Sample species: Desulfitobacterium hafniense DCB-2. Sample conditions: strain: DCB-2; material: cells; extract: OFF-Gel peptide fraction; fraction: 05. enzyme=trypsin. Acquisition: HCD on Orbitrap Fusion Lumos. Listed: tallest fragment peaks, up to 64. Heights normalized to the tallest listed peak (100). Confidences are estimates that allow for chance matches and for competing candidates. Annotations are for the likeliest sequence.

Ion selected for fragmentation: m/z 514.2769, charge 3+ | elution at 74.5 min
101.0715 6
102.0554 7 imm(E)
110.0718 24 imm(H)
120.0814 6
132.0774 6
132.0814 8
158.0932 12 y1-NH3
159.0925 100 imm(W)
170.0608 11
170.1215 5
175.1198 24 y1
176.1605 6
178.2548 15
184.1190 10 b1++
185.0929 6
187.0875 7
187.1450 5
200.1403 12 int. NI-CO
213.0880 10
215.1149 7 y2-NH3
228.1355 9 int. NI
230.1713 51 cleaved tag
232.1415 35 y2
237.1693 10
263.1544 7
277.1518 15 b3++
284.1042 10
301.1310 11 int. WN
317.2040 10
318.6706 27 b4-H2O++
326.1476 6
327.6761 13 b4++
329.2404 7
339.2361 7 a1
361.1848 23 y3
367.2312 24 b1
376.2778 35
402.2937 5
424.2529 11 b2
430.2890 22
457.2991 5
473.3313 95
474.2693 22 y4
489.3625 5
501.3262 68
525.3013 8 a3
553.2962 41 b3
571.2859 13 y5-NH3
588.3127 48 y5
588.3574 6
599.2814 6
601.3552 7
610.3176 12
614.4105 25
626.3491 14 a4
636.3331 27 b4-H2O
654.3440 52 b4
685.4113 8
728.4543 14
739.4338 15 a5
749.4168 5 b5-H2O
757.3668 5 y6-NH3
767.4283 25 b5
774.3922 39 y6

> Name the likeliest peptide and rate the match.
[+229.1629]-HGETLWNIEGR - confident, 99%
Likely interfering peptide: [+229.1629]-SIAINQPDPK[+229.1629], charge 3, m/z 514.31; its peaks: y1 376.2778, b2 430.2890, y2 473.3313, b3 501.3262, y3 588.3574, b4 614.4105, y4 685.4113, b5 728.4543